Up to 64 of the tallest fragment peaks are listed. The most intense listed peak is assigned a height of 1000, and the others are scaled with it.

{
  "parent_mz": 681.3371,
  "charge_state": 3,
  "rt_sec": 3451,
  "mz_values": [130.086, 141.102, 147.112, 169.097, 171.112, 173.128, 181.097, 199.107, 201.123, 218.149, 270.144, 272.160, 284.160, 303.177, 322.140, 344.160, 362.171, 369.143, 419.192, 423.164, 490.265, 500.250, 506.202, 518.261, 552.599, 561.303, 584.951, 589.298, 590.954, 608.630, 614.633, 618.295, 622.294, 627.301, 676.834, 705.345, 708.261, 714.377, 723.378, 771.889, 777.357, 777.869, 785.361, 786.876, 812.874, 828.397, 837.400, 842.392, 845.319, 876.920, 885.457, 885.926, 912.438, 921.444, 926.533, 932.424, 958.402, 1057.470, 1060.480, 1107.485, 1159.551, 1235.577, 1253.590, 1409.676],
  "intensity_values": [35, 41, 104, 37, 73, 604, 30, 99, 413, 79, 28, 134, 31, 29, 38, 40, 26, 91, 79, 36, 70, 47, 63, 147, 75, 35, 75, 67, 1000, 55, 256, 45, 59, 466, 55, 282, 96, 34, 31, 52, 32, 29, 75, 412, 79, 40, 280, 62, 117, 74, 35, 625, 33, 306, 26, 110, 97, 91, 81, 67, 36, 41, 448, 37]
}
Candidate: SIAPTYGVPVVLHSDHC[+47.9847]AK
Estimated confidence: 90%
Matched intensity: 85%
Order taken from the database: S1-I2, P9-V10, S14-D15
Peak assignments: 130.086: y1-NH3, 141.102: internal AP-CO, 147.112: y1, 169.097: internal AP, 171.112: internal PT-CO, 173.128: a2, 181.097: internal PT-H2O, 199.107: internal PT, 201.123: b2, 218.149: y2, 270.144: internal APT, 272.160: b3, 322.140: internal TYG, 344.160: internal PTY-H2O, 362.171: internal PTY, 369.143: y3, 419.192: internal PTYG, 423.164: y7++, 506.202: y4, 518.261: internal PTYGV, 590.954: y16+++, 614.633: y17+++, 618.295: y11-H2O++, 627.301: y11++, 676.834: y12++, 705.345: y13++, 708.261: y6, 777.869: y14-H2O++, 786.876: y14++, 828.397: y15-H2O++, 837.400: y15++, 845.319: y7, 876.920: y16-H2O++, 885.926: y16++, 912.438: y17-H2O++, 921.444: y17++, 958.402: y8, 1057.470: y9, 1235.577: y11-H2O, 1253.590: y11, 1409.676: y13

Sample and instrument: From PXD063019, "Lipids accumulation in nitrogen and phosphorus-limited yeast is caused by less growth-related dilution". The study covers Yarrowia lipolytica and Rhodotorula toruloides. The sample: strain: IFO0880; material: cells; method: label-free data-dependent acquisition, Orbitrap Fusion Lumos. Digestion of the proteins employed trypsin. Ion dissociation was performed by HCD.